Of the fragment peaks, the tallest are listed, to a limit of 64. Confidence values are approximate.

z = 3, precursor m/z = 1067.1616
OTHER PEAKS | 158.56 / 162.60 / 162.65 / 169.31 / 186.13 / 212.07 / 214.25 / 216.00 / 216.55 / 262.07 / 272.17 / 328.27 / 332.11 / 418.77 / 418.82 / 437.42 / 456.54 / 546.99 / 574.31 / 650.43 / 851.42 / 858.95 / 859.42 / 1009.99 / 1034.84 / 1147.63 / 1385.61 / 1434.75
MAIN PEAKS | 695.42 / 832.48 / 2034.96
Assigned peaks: 695.42 y_6, 832.48 y_7, 1147.63 y_10, 1434.75 y_13, 858.95 y_16²⁺, 272.17 y_2, 574.31 y_10²⁺, 332.11 int DES
Ranked matches: {"KINDLEGGQM[Oxidation]DVS[Phospho]PGQTADESVHPVNIPR": 0.60}
Observed mass: 3198.463 Da

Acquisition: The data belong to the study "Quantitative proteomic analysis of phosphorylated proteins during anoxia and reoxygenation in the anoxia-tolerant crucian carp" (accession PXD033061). Sample origin: Carassius carassius. Experimental condition: material: brain; extract: phosphopeptides (TiO2 enrichment). Digest: trypsin. Acquisition was done on Q Exactive.